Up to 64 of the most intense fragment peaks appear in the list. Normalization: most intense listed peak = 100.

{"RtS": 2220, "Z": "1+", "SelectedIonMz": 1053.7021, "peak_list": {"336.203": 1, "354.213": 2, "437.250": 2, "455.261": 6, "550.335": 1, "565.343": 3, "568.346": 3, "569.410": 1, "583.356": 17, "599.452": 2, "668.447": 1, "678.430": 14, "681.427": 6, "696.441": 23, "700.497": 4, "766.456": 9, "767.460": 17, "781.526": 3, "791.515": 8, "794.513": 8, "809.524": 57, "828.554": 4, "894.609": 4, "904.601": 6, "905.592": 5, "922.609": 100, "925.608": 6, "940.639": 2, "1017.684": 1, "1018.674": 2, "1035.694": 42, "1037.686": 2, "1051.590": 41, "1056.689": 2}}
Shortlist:
- KPQTKLLIL (confident, 99%)
Modifications: none; Formula: C50H92N12O12; Mass error: -0.9 ppm; Cleavages seen: 8 of 8; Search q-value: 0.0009
Labelled peaks: 354.213 = b3, 437.250 = b4-H2O, 455.261 = b4, 565.343 = b5-H2O, 568.346 = PQTKL internal, 583.356 = b5, 599.452 = y5, 668.447 = a6, 678.430 = b6-H2O, 681.427 = PQTKLL internal, 696.441 = b6, 700.497 = y6, 781.526 = a7, 791.515 = b7-H2O, 809.524 = b7, 828.554 = y7, 894.609 = a8, 904.601 = b8-H2O, 922.609 = b8, 925.608 = y8, 1035.694 = parent-H2O

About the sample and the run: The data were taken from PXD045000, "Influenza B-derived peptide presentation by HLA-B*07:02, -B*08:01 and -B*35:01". organism=Homo sapiens. Sample details: strain: C1R.B*07:02; material: B-lymphoblastoid cells; genotype: transfected with HLA-B*07:02; treatment: uninfected; extract: HLA class I peptides immunopurified with W6/32 antibody; fraction: pool 4. Was there a digestion step? No, the peptides were measured without protease treatment. The mass spectrometer was Q Exactive.